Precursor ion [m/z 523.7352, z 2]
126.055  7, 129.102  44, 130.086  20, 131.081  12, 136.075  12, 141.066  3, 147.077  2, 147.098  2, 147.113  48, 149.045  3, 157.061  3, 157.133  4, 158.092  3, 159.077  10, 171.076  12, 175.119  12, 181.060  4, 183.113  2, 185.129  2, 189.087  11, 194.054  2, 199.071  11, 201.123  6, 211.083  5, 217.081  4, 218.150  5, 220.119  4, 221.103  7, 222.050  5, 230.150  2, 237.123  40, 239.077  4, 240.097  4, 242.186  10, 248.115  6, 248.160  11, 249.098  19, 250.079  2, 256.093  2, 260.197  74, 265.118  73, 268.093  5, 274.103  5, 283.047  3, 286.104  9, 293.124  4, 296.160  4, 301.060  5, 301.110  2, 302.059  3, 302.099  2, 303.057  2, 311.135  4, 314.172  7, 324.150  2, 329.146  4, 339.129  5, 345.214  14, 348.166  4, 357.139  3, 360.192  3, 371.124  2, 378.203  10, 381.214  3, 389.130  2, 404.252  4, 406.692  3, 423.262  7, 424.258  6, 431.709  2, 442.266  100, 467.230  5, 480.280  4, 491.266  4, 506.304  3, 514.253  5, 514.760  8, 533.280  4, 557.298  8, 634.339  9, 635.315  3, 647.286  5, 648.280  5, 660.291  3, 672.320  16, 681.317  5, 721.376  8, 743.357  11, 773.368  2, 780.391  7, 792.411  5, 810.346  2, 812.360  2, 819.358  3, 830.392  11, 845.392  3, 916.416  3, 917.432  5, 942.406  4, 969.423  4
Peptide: ESSADDPPTK, probability 99%
Chemical formula: C42H67N11O20
Cleavages seen: 8 of 9
Order not fixed by the main ion series: E1-S2
Assigned peaks:
m/z 442.266: y4
m/z 147.113: y1
m/z 129.102: y1-H2O
m/z 130.086: y1-NH3
m/z 672.320: y6
m/z 345.214: y3
m/z 830.392: y8
m/z 189.087: a2
m/z 199.071: b2-H2O
m/z 248.160: y2
m/z 743.357: y7
m/z 286.104: b3-H2O
m/z 557.298: y5
m/z 424.258: y4-H2O
m/z 274.103: SAD internal
m/z 296.160: PPT internal
m/z 217.081: b2
m/z 406.692: y8-H2O(2+)
m/z 357.139: b4-H2O
m/z 230.150: y2-H2O
m/z 389.130: SADD internal
m/z 256.093: SAD-H2O internal
m/z 302.099: ADD internal

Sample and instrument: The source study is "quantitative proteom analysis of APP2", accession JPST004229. Material from Arabidopsis thaliana was analysed. Protease used: trypsin. The fragmentation method was HCD, and the measurements were made on Orbitrap Exploris 480.